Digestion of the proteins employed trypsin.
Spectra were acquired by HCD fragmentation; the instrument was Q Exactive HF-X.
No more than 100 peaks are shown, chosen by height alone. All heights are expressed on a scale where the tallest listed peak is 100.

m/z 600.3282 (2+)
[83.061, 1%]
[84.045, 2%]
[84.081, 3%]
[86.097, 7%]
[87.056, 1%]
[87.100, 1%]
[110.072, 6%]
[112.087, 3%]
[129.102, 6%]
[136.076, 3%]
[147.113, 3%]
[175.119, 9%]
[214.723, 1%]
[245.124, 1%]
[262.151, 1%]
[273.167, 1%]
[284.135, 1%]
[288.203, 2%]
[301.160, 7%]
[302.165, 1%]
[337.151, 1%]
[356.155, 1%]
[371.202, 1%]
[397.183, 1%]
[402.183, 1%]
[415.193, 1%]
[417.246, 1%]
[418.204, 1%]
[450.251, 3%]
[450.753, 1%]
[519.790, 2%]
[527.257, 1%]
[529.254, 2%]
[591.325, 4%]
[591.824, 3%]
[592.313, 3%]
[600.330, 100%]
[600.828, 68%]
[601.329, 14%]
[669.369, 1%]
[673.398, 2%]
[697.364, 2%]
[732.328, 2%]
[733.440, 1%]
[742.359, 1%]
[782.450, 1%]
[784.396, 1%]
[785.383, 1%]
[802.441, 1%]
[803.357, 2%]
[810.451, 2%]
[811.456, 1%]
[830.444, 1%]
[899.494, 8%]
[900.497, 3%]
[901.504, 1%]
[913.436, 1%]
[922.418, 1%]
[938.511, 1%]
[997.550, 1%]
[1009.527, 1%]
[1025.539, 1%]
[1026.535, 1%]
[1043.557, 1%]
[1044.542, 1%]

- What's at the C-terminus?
  Arginine, i.e. R.

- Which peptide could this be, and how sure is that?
  GSRPEAVIQSR
Reliability: very high

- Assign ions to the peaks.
  600.330 (precursor^2+) | 600.828 (precursor^2+ 13C) | 601.329 (precursor^2+ 13C2) | 175.119 (y1) | 899.494 (y8) | 86.097 (Imm-L/I) | 301.160 (b3) | 591.325 (precursor-H2O^2+) | 591.824 (precursor-H2O^2+ 13C) | 112.087 (Imm-R-NH3) | 900.497 (y8 13C) | 450.251 (y8^2+) | 697.364 (b7) | 673.398 (y6) | 84.045 (Imm-E-H2O) | 810.451 (b8) | 519.790 (y9-NH3^2+) | 245.124 (y2-NH3) | 527.257 (b5) | 938.511 (b9) | 273.167 (a3) | 284.135 (b3-NH3) | 450.753 (y8^2+ 13C) | 262.151 (y2) | 802.441 (y7) | 669.369 (a7) | 782.450 (a8) | 1025.539 (b10) | 811.456 (b8 13C) | 302.165 (b3 13C) | 1026.535 (b10 13C) | 901.504 (y8 13C2) | 87.100 (Imm-L/I 13C)

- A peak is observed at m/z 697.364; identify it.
  Ion b7 is the peak at m/z 697.364: the first 7 residues (GSRPEAV), charge 1+.

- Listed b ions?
  b3, b5, b7, b8, b9 and b10.

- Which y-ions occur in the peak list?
  y1, y2, y6, y7 and y8.